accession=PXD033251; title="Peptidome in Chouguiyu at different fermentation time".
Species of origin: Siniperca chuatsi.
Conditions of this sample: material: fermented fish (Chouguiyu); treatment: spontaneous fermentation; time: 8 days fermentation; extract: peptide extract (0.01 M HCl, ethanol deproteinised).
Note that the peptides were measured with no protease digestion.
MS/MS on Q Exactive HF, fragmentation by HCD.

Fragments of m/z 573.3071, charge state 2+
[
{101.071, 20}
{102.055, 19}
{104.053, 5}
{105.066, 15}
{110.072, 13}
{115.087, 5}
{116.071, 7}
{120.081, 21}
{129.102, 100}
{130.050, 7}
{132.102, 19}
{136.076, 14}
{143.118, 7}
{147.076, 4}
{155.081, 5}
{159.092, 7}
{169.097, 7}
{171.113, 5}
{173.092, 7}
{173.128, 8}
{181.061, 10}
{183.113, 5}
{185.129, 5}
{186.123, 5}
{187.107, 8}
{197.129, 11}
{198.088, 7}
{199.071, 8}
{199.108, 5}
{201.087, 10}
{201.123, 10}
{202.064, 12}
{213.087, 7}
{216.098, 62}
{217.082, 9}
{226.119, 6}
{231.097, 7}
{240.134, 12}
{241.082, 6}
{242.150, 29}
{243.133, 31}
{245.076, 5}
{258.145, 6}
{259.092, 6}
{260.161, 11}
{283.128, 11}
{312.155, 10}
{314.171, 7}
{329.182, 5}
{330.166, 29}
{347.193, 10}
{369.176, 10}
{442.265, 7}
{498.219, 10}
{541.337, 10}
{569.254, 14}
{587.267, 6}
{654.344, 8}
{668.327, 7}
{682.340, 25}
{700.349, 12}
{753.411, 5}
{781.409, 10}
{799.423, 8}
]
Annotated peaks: 101.071 is imm. Q | 102.055 is a1 | 132.102 is y1 | 231.097 is a2 | 241.082 is b2-H2O | 242.150 is y2-H2O | 243.133 is y2-NH3 | 259.092 is b2 | 260.161 is y2 | 314.171 is int(EAL) | 329.182 is y3-H2O | 330.166 is y3-NH3 | 347.193 is y3 | 369.176 is b3-H2O | 442.265 is int(KEAL) | 498.219 is b4-H2O | 541.337 is y5-H2O | 569.254 is b5-H2O | 587.267 is b5 | 682.340 is b6-H2O | 700.349 is b6 | 781.409 is b7-H2O | 799.423 is b7
Peptide call: EEKEALVSQL 99%
Modifications: none
Elemental formula: C49H84N12O19
Theoretical neutral mass: 1144.5976 Da
Precursor mass error: +1.8 ppm
Explained intensity: 39%
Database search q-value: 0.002
Observed mass: 1144.600 Da
Order not shown by the fragments: K3-A5